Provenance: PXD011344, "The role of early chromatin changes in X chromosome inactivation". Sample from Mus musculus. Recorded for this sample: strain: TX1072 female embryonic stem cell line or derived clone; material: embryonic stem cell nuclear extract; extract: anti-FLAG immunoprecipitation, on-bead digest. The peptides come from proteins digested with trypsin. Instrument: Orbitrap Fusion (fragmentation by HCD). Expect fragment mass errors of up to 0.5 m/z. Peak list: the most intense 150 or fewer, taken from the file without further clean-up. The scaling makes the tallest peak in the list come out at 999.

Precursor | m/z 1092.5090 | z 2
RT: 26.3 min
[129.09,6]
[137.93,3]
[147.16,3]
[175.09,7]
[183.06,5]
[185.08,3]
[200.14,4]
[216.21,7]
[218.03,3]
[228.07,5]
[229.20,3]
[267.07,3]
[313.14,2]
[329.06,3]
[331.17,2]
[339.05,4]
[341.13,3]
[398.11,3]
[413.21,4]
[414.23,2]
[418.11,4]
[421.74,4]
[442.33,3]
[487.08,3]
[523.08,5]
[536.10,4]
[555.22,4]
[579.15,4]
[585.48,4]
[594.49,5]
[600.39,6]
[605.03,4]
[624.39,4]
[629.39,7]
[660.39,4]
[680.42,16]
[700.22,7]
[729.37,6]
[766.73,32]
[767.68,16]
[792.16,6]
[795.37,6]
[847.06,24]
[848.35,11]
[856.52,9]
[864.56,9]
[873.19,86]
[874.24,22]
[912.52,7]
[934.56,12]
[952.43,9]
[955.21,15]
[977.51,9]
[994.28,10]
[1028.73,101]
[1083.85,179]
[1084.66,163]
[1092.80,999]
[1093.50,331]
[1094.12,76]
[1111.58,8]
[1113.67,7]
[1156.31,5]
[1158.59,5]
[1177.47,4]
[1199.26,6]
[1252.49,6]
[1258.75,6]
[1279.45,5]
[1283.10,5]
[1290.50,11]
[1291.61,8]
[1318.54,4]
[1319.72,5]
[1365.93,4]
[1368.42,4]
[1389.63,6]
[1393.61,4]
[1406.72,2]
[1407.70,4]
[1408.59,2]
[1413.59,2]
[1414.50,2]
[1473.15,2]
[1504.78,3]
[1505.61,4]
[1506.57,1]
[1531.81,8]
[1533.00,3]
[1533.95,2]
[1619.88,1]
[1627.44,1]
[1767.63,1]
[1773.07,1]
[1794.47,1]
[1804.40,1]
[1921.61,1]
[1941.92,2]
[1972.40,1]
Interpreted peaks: 147.16 = y1 +K, 579.15 = y4 +FRE, 680.42 = y5 +T, 795.37 = y6 +D, 605.03 = y9++ +QER, 1028.73 = y16++, 228.07 = b2 +QV, 847.06 = b7, 1389.63 = b11, 955.21 = b15++, 129.09 = y1-H2O, 934.56 = y7-NH3, 1319.72 = y10-H2O, 1407.70 = y11-NH3, 200.14 = a2, 1083.85 = precursor-H2O++, 1408.59 = y11-NH3 M+1
First choice: QVTNMWSEQERDTFREK, probability 99%
Modifications: none
Calculated mass: 2183.0066 Da
Error: -1.4 ppm
Intensity explained: 16%
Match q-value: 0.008
Protein's organism: Mus musculus